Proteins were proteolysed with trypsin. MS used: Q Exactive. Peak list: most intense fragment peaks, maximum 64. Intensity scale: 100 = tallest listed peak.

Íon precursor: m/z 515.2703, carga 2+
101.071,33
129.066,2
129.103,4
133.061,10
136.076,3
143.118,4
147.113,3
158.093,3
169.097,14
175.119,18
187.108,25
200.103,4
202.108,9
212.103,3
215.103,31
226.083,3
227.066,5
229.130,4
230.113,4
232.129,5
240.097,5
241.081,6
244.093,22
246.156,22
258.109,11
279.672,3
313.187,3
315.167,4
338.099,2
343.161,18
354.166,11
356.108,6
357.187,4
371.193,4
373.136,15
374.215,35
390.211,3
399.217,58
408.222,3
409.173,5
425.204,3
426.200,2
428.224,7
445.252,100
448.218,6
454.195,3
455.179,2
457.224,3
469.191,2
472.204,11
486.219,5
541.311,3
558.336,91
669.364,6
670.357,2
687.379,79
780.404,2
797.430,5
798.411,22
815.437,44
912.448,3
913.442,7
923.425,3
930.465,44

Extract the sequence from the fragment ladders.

With m/z 515.2703 and charge 2+, the precursor has a neutral mass of 1028.526 Da.

y ladder, starting at 19.018 for water plus a proton, read from the C-terminus:
y1 175.119: +156.101 = R
y2 246.156: +71.037 = A
y3 374.215: +128.059 = Q
y4 445.252: +71.037 = A
y5 558.336: +113.084 = L/I
y6 687.379: +129.043 = E
y7 815.437: +128.058 = Q
y8 930.465: +115.028 = D
Whole peptide (MH+) minus the last y ion: 99.07 = V

b ions read from the N-terminal end; the starting point is a proton (1.007):
b2 215.103: +214.096 = perhaps D + V (order unknown)
b3 343.161: +128.058 = Q
b4 472.204: +129.043 = E

Answer: the peptide is VDQELAQAR, with calculated mass 1028.525 Da. Note that the steps do not separate L from I.

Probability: 99%
Peak annotations: 101.07: imm Q, 158.09: y1-NH3+, 175.12: y1+, 187.11: a2+, 200.10: internal-AQ, 215.10: b2+, 229.13: y2-NH3+, 230.11: internal-QE-CO, 240.10: internal-QE-H2O, 244.09: internal-DQ, 246.16: y2+, 258.11: internal-QE, 279.67: y5++, 313.19: internal-LAQ, 315.17: a3+, 343.16: b3+, 357.19: y3-NH3+, 371.19: internal-QEL, 373.14: internal-DQE, 374.22: y3+, 399.22: y7-H2O++, 408.22: y7++, 428.22: y4-NH3+, 445.25: y4+, 454.20: b4-H2O+, 455.18: b4-NH3+, 457.22: y8-NH3++, 472.20: b4+, 486.22: internal-DQEL, 541.31: y5-NH3+, 558.34: y5+, 669.36: y6-H2O+, 670.36: y6-NH3+, 687.38: y6+, 797.43: y7-H2O+, 798.41: y7-NH3+, 815.44: y7+, 912.45: y8-H2O+, 913.44: y8-NH3+, 930.47: y8+